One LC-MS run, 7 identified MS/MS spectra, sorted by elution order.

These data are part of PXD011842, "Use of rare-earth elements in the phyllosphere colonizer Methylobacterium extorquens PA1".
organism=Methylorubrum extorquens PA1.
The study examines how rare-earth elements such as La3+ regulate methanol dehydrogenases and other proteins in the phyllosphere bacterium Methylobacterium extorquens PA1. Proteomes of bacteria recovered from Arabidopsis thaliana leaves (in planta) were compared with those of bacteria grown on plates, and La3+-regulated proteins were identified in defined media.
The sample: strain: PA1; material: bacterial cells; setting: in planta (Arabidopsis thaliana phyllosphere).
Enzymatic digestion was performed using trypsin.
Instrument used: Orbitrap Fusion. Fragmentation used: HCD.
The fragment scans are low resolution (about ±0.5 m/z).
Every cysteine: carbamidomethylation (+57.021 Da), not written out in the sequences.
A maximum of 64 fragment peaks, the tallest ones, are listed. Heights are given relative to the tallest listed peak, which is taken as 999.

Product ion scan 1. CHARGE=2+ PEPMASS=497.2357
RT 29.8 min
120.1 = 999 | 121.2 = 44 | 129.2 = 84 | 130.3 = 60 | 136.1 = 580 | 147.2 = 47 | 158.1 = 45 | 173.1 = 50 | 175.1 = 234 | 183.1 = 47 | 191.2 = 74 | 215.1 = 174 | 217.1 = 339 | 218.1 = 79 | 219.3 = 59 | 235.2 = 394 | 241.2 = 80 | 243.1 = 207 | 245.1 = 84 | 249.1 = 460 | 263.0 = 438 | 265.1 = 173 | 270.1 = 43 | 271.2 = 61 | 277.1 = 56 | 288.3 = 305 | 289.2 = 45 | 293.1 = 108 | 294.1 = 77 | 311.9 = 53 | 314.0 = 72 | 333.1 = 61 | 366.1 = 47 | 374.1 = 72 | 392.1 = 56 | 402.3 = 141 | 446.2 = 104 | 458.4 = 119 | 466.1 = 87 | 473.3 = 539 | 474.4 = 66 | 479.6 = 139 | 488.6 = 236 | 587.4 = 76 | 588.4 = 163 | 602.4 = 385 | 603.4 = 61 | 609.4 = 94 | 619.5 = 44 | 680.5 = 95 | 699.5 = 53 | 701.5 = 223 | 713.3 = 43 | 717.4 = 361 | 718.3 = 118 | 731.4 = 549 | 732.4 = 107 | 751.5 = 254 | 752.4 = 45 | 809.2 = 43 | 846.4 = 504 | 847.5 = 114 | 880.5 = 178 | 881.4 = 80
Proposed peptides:
1. FDEEANIR, 0.99
PTMs: none | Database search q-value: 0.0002
Fragment annotation: y1 = 175.1; y2 = 288.3; y3 = 402.3; y4 = 473.3; y5 = 602.4; y6 = 731.4; y7 = 846.4; b2 = 263.0; b3 = 392.1; y1-NH3 = 158.1; y2-NH3 = 271.2; b2-H2O = 245.1; b3-H2O = 374.1; a2 = 235.2; y4 iso1 = 474.4; y5 iso1 = 603.4; y6 iso1 = 732.4; y7 iso1 = 847.5

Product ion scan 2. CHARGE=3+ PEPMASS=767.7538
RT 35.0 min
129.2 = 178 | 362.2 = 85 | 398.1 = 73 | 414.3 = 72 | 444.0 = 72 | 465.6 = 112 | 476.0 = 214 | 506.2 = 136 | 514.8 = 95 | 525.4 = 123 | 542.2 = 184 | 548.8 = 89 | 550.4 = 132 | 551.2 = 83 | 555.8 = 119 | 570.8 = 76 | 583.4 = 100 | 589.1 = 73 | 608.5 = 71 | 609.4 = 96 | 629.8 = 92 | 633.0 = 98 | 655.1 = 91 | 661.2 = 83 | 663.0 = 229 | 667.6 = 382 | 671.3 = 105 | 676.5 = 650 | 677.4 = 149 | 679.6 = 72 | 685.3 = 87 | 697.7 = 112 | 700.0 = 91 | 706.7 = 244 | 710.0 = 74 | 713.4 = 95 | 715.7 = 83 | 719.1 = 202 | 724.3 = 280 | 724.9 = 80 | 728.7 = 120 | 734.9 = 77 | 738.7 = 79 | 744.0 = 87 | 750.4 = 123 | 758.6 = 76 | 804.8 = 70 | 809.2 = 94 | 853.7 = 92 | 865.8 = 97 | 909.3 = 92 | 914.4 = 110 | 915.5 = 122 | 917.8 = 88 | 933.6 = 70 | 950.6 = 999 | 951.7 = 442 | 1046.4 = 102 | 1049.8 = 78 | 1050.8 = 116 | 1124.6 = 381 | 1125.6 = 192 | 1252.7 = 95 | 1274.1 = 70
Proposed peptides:
1. GQEVRDTGAPIKVPVGHNTLGR, 0.90
PTMs: none | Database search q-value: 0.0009
Fragment annotation: y8 = 853.7; y9 = 950.6; y9++ = 476.0; y10++ = 525.4; y15++ = 758.6; y16++ = 809.2; b4 = 414.3; b6 = 685.3; b9 = 914.4; b11 = 1124.6; b12 = 1252.7; b13++ = 676.5; b14++ = 724.9; b21+++ = 710.0; y6-H2O = 679.6; y9-NH3 = 933.6; b13-H2O++ = 667.6; y15+++ or b10++ = 506.2; y9 iso1 = 951.7; b11 iso1 = 1125.6

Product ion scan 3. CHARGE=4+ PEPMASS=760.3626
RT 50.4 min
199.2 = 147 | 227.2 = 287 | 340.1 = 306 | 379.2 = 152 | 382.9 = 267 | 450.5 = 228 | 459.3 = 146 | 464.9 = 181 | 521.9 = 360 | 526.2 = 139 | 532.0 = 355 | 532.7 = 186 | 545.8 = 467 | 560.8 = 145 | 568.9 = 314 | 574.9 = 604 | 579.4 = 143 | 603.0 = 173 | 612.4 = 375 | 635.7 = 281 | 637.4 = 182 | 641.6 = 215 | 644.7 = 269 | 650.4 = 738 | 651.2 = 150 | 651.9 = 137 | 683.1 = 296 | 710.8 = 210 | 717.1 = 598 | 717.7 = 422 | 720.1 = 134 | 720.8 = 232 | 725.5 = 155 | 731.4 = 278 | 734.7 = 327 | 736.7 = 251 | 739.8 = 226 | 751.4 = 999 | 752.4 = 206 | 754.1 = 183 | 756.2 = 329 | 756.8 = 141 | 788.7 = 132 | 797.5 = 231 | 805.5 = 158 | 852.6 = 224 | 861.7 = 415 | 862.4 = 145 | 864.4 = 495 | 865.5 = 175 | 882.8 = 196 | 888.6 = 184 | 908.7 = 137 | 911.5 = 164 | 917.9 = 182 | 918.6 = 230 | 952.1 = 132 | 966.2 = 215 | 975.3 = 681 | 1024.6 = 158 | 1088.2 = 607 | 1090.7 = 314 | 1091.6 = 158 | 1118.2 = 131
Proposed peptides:
1. ARPGSTHGYDIVDHSQINPEIGGEEGFR, 0.90
PTMs: none | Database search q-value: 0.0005
Fragment annotation: y3 = 379.2; y5 = 637.4; y7 = 751.4; y8 = 864.4; y10 = 1090.7; y10++ = 545.8; y11++ = 603.0; b8++ = 382.9; b10++ = 521.9; b14++ = 754.1; b15++ = 797.5; b15+++ = 532.0; b16++ = 861.7; b16+++ = 574.9; b17++ = 917.9; b17+++ = 612.4; b18++ = 975.3; b18+++ = 650.4; b19+++ = 683.1; b20++ = 1088.2; b10-H2O = 1024.6; b16-H2O++ = 852.6; b18-H2O++ = 966.2; precursor-H2O++++ = 756.2; y7 iso1 = 752.4; y8 iso1 = 865.5; y10 iso1 = 1091.6

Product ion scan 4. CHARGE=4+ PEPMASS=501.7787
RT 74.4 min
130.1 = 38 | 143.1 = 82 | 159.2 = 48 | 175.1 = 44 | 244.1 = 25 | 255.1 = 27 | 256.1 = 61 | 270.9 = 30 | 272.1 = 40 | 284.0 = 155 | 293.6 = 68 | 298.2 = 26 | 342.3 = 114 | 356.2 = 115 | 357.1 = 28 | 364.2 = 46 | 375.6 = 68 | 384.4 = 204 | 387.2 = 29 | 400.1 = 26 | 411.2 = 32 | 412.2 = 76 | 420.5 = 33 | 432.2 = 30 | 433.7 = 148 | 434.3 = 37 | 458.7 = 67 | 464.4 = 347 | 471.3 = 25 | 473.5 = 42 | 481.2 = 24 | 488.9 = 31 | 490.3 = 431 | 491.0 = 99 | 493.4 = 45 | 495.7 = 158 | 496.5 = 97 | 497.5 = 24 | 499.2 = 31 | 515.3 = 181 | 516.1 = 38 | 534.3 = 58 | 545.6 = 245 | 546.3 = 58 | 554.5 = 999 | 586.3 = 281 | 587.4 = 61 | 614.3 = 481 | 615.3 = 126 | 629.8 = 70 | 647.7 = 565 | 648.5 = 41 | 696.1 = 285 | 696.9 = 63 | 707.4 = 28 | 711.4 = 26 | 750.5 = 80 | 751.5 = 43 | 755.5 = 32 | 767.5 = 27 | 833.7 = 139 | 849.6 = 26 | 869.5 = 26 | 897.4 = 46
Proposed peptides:
1. DRWGVPWQIVPERLPR, 0.99
PTMs: none | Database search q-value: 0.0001
Fragment annotation: y1 = 175.1; y6 = 767.5; y6++ = 384.4; y7++ = 433.7; y8++ = 490.3; y9++ = 554.5; y10++ = 647.7; y11++ = 696.1; y11+++ = 464.4; b4 = 515.3; b5 = 614.3; b6 = 711.4; b6++ = 356.2; b7 = 897.4; y6-NH3 = 750.5; y9-H2O++ = 545.6; a2 = 244.1; a5 = 586.3; imm W = 159.2; b4 iso1 = 516.1; b5 iso1 = 615.3; y6-NH3 iso1 = 751.5

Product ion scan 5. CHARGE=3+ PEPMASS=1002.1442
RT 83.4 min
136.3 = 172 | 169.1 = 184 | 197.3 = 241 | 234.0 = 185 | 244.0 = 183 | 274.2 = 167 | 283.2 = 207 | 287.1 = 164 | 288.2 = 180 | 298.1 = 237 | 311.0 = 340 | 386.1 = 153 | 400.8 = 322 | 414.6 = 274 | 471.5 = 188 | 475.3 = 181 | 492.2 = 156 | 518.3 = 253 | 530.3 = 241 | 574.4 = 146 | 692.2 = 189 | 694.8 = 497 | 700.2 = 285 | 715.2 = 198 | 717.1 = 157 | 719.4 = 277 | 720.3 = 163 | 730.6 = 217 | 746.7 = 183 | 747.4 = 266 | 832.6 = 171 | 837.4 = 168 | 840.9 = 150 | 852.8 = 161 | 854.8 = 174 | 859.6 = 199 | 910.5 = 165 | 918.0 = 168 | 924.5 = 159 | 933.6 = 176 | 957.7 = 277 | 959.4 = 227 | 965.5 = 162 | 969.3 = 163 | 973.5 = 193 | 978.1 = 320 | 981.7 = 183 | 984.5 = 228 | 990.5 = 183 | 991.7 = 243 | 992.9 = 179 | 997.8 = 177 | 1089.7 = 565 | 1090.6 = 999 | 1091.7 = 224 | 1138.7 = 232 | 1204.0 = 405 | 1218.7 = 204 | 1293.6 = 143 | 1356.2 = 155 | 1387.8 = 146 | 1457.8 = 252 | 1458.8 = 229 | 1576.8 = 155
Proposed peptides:
1. GLVEGKYDDLPEAAFYM[Oxidation]VGTIEDAQEK, 0.90
PTMs: oxidation on M17 | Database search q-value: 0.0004
Fragment annotation: y4 = 475.3; y6 = 719.4; y8 = 933.6; y9 = 990.5; y10 = 1089.7; b7 = 747.4; b10 = 1090.6; b13 = 1387.8; b13++ = 694.8; y9-NH3 = 973.5; b9-H2O = 959.4; b25-H2O++ = 1356.2; imm Y = 136.3; y6 iso1 = 720.3; b10 iso1 = 1091.7

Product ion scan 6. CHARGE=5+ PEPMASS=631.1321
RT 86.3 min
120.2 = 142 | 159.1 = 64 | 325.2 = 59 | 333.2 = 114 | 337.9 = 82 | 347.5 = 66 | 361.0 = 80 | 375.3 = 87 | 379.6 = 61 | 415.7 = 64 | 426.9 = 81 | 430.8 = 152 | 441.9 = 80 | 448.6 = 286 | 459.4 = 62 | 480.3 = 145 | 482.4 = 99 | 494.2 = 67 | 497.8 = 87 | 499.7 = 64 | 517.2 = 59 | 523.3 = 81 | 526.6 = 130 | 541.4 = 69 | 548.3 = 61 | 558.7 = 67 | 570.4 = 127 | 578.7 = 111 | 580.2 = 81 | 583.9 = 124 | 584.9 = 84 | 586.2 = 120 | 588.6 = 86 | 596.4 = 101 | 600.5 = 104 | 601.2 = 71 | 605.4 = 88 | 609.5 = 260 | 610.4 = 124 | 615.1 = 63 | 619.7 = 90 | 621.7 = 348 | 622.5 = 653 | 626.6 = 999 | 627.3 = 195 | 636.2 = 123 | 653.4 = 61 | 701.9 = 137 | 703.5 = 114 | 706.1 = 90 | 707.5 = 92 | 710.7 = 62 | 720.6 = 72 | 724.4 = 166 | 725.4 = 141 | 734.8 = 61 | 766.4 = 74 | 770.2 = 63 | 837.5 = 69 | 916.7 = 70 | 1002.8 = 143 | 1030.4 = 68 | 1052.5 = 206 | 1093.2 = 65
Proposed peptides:
1. AHTLFTLDKDYIVKNDEVVIIDEFTGR, 0.90
PTMs: none | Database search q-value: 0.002
Fragment annotation: y3 = 333.2; y4 = 480.3; y5 = 609.5; y6 = 724.4; y7 = 837.5; b5 = 570.4; b17++ = 1002.8; b18++ = 1052.5; b7-H2O = 766.4; imm F = 120.2; y5 iso1 = 610.4

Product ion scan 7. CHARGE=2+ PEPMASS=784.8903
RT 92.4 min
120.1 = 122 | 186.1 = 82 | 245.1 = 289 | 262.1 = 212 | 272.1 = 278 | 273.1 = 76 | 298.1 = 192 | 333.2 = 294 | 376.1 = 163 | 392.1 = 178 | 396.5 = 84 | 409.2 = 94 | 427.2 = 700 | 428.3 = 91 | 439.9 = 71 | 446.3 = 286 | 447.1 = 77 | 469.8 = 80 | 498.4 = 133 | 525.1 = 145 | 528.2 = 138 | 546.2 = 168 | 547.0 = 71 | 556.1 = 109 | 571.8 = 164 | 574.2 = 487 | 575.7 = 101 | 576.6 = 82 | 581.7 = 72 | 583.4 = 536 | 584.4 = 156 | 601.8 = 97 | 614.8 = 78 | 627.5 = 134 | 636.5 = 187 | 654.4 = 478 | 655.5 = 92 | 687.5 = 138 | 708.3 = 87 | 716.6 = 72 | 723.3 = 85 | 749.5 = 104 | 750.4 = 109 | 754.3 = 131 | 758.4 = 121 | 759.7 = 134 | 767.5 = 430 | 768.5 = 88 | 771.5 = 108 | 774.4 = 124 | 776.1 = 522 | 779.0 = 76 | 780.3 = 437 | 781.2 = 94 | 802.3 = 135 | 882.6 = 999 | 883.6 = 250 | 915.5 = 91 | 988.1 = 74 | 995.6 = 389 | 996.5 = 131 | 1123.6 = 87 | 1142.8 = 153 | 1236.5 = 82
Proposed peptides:
1. [Gln->pyro-Glu]-QADEFIDLAHLASR, 0.99
PTMs: cyclisation to pyroglutamate on the N-terminus | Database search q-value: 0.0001
Fragment annotation: y2 = 262.1; y3 = 333.2; y4 = 446.3; y5 = 583.4; y6 = 654.4; y7 = 767.5; y8 = 882.6; y9 = 995.6; y9++ = 498.4; y10 = 1142.8; y10++ = 571.8; y11++ = 636.5; b3 = 298.1; b4 = 427.2; b5 = 574.2; b6 = 687.5; b7 = 802.3; b8 = 915.5; b10 = 1123.6; b11 = 1236.5; y7-NH3 = 750.4; b4-H2O = 409.2; b5-H2O = 556.1; a5 = 546.2; a7 = 774.4; precursor-H2O++ = 776.1; imm F = 120.1; y5 iso1 = 584.4; y6 iso1 = 655.5; y7 iso1 = 768.5; y8 iso1 = 883.6; y9 iso1 = 996.5